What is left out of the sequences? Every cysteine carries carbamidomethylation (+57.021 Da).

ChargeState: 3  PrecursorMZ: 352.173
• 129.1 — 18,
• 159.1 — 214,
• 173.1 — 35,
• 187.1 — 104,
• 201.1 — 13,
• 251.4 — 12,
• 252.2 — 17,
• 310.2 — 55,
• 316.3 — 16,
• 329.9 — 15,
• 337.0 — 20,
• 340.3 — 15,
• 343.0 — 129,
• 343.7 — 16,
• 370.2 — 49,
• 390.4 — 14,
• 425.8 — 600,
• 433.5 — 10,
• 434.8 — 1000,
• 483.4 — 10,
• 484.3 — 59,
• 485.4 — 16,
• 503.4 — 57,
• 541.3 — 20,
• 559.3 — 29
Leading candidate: SVEDKGEYK (confident)
Modifications: none
Molecular formula: C45H71N11O18
Intensity explained: 83%
Cleavages seen: 5 of 8
Precursor neutral mass: 1053.497 Da
Peak identities: a(2) 159.1, b(2) 187.1, y(2) 310.2, y(6)++ 370.2, y(7)-H2O++ 425.8, y(7)++ 434.8, y(8)++ 484.3, b(5) 559.3

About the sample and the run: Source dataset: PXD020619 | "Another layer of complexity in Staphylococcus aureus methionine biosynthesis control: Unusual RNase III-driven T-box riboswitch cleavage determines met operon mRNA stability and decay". The sample was taken from Staphylococcus aureus subsp. aureus str. Newman. Sample details: strain: Newman; material: cells; medium: chemically defined medium without methionine; treatment: methionine addition after methionine deprivation; dose: 10 mM methionine. The proteins underwent trypsin digestion. MS2 resolution: low (0.5 m/z tolerance).